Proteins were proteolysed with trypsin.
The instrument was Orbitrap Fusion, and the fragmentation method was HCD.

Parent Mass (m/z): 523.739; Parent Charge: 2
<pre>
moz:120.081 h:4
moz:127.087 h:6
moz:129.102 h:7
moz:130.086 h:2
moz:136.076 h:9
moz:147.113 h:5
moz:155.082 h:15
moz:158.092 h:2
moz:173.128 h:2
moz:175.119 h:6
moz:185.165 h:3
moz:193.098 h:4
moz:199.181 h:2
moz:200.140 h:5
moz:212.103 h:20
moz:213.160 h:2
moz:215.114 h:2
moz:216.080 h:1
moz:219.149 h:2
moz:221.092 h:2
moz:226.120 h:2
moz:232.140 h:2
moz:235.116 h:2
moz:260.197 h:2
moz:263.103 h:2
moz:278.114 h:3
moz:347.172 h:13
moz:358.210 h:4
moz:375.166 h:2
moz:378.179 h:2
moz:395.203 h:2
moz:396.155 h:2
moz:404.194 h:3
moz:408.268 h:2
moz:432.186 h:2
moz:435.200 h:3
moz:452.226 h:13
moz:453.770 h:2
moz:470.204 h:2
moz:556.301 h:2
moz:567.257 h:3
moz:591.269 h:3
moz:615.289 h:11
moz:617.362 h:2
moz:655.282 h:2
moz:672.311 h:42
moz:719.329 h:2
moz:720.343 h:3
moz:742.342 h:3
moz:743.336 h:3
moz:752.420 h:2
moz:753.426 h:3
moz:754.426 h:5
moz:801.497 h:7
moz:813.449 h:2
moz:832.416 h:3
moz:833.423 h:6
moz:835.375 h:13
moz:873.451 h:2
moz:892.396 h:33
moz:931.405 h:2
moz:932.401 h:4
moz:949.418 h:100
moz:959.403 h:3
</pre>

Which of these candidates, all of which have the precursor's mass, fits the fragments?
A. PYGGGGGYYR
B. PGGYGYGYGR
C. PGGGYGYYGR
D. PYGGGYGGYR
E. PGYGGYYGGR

B
The number of matched b and y ions is 6 for A, 13 for B, 10 for C, 8 for D and 10 for E.

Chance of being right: 99%
Peak annotations: y1 (175.12) | y2 (232.14) | y3 (395.20) | y4 (452.23) | y5 (615.29) | y6 (672.31) | y7 (835.38) | y8 (892.40) | y9 (949.42) | b2 (155.08) | b3 (212.10) | b4 (375.17) | b5 (432.19) | y1-NH3 (158.09) | y2-NH3 (215.11) | y3-NH3 (378.18) | y4-NH3 (435.20) | y6-NH3 (655.28) | a2 (127.09) | a4 (347.17) | a5 (404.19) | internal GY-CO (193.10) | internal GY (221.09) | internal GGY (278.11) | imm. Y (136.08)